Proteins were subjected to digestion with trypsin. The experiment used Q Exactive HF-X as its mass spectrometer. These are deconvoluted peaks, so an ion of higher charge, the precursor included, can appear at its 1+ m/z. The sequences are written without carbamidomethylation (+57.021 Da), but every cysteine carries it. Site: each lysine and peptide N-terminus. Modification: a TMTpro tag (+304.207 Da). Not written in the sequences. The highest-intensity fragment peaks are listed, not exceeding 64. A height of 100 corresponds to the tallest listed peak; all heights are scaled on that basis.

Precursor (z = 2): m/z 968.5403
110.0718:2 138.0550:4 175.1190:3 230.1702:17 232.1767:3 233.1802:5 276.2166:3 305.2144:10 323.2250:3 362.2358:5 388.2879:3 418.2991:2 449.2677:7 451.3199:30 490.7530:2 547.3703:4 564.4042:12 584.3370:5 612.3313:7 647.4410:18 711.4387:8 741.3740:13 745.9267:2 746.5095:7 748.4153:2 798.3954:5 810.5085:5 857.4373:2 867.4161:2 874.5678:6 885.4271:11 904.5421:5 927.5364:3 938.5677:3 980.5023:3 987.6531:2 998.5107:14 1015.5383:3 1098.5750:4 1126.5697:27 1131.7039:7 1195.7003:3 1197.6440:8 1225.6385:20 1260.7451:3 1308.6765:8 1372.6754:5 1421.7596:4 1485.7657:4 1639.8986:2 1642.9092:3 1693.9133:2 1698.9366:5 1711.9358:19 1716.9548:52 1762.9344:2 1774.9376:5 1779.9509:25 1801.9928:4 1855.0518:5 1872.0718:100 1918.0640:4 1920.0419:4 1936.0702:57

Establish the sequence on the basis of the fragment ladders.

Charge 2+ and m/z 968.5403 put the neutral mass of the precursor at 1935.066 Da.

y series read C-terminus first; origin at water plus a proton (19.018):
y1 451.3199: +432.3021 = K(+304.21)
y2 564.4042: +113.0843 = L/I
y3 711.4387: +147.0345 = M(+15.99)
y4 810.5085: +99.0698 = V
y5 938.5677: +128.0592 = Q
y ion 1195.7003: +257.1326 = possibly A + W, or R + T
How far from the last y ion to MH+? 740.37 = a stretch that the mass alone does not identify

The b-ion series, read from the N-terminus, with a start of 1.007 (one proton):
b1 362.2358: +361.2285 = G with the terminal +304.21
b2 449.2677: +87.0319 = S
b3 612.3313: +163.0636 = Y
b4 741.3740: +129.0427 = E
b5 798.3954: +57.0214 = G
b6 885.4271: +87.0317 = S
b7 998.5107: +113.0836 = L/I
b8 1126.5697: +128.0590 = Q
b9 1225.6385: +99.0688 = V
b10 1372.6754: +147.0369 = M(+15.99)
b11 1485.7657: +113.0903 = L/I
From the final b ion to the full peptide (MH+, water subtracted): 432.30 = K(+304.21)

The matched peptide reads GSYEGSLQVM[+15.9949]LK and has a calculated mass of 1935.063 Da. The steps do not tell L from I, so the letters chosen there are not shown by the ladders.

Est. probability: 0.99
Ions assigned:
451.3199: y1+
564.4042: y2+
711.4387: y3+
810.5085: y4+
938.5677: y5+
1195.7003: y8+
362.2358: b1+
449.2677: b2+
612.3313: b3+
741.3740: b4+
798.3954: b5+
885.4271: b6+
998.5107: b7+
1126.5697: b8+
1225.6385: b9+
1372.6754: b10+
1485.7657: b11+
647.4410: y3-CH4SO+
746.5095: y4-CH4SO+
874.5678: y5-CH4SO+
987.6531: y6-CH4SO+
1131.7039: y8-CH4SO+
1260.7451: y9-CH4SO+
867.4161: b6-H2O+
980.5023: b7-H2O+
1308.6765: b10-CH4SO+
1421.7596: b11-CH4SO+
584.3370: a3+
857.4373: a6+
1098.5750: a8+
1197.6440: a9+
1936.0702: prec+
305.2144: tag ion